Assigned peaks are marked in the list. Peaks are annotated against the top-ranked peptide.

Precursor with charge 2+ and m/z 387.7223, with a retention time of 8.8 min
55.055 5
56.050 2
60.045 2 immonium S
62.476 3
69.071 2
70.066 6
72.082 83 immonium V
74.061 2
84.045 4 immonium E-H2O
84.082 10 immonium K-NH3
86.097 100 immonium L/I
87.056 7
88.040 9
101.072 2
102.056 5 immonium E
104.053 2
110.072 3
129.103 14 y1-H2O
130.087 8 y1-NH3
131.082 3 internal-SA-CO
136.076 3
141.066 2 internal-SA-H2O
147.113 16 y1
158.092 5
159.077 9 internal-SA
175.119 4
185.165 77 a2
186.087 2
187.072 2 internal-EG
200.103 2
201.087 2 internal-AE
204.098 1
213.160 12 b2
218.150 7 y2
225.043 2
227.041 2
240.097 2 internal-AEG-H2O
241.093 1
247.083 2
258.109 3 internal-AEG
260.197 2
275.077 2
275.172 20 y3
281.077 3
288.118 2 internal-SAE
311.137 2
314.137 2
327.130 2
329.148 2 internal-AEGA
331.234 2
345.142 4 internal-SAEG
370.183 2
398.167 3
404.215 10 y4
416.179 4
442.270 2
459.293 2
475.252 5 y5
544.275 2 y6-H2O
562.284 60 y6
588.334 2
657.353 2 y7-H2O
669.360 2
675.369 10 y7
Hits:
1. VISAEGAK: 99%
Modifications: none | Chemical formula: C33H59N9O12 | Calculated monoisotopic mass: 773.4283 Da | Precursor mass error: +2.2 ppm | Share of listed intensity explained: 83% | Bond coverage: 7 of 7 | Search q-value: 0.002 | Precursor neutral mass: 773.430 Da

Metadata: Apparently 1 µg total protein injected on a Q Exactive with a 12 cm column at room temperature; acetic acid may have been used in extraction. Enzymatic digestion was performed using trypsin. Fragmentation was carried out by HCD.